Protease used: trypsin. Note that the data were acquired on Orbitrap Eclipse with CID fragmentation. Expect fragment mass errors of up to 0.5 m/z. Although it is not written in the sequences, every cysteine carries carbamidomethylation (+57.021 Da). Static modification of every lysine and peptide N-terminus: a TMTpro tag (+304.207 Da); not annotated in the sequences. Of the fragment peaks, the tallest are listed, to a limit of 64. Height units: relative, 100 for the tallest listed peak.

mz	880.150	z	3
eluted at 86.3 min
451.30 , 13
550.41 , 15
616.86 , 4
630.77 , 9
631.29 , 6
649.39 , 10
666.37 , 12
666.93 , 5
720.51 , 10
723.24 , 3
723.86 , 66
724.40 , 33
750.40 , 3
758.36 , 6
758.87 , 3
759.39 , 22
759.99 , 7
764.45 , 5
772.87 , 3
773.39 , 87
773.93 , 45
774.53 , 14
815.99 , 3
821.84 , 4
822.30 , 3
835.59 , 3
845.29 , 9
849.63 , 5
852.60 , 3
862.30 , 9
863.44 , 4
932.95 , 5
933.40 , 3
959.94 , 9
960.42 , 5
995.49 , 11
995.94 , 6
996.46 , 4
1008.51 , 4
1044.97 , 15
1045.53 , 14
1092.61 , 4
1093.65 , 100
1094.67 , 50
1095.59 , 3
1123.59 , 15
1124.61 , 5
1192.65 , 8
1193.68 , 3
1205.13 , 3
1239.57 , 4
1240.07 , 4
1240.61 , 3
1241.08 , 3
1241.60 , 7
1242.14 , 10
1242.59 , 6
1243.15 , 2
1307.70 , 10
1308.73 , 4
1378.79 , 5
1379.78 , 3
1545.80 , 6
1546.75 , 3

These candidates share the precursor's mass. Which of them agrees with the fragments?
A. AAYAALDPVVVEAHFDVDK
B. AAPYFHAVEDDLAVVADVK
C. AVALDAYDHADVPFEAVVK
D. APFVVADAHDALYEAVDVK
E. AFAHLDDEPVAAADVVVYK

AVALDAYDHADVPFEAVVK, candidate C.

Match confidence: 0.99
Peak annotations:
451.30 y1
550.41 y2
630.77 b9^2+
649.39 y3
666.37 b10^2+
720.51 y4
723.86 b11^2+
758.36 y11^2+
764.45 b12-H2O^2+
773.39 b12^2+
815.99 y12^2+
821.84 b13^2+
849.63 y5
932.95 y14^2+
959.94 b15^2+
995.49 b16^2+
1008.51 b7
1044.97 b17^2+
1093.65 y7
1123.59 b8
1124.61 b8 iso1
1192.65 y8
1193.68 y8 iso1
1307.70 y9
1308.73 y9 iso1
1378.79 y10
1379.78 y10 iso1
1545.80 b12
1546.75 b12 iso1